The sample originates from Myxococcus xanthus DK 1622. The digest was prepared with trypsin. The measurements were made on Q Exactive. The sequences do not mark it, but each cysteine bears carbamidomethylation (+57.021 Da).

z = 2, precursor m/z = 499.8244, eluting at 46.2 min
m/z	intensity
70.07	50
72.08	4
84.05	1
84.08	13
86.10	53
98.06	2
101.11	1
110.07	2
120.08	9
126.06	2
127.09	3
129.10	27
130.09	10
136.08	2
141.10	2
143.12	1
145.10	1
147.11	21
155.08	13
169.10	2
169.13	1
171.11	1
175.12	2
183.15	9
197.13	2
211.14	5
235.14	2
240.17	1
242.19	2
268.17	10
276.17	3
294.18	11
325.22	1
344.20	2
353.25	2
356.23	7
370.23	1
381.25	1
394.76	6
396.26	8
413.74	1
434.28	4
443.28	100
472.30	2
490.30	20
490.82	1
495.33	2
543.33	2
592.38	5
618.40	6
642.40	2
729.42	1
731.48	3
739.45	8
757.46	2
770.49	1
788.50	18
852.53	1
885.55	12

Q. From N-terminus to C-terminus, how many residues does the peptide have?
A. Length: 9 residues.

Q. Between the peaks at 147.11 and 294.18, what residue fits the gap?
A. The gap equals 147.07 and corresponds to phenylalanine (F), which has a residue mass of 147.07.

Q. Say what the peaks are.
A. {"70.07": "immonium P", "72.08": "immonium V", "84.08": "immonium K-NH3", "86.10": "immonium L/I", "101.11": "immonium K", "120.08": "immonium F", "127.09": "int. PG-CO", "129.10": "y1-H2O", "130.09": "y1-NH3", "143.12": "int. GL-CO", "147.11": "y1", "155.08": "int. PG", "169.13": "int. PV-CO", "171.11": "int. GL", "183.15": "a2", "197.13": "int. PV", "211.14": "b2", "240.17": "a3", "242.19": "int. LK", "268.17": "b3", "276.17": "y2-H2O", "294.18": "y2", "325.22": "int. KPV", "344.20": "int. PVF", "353.25": "a4", "381.25": "b4", "394.76": "y7 2+", "396.26": "int. PGLK", "443.28": "y8 2+", "490.30": "y4", "490.82": "precursor-H2O 2+", "592.38": "int. PGLKPV", "618.40": "y5", "731.48": "y6", "788.50": "y7", "852.53": "b8", "885.55": "y8"}

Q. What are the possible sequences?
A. IPGLKPVFK
Chance of being right: 99%

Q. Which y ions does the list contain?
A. y1, y2, y4, y5, y6, y7 and y8.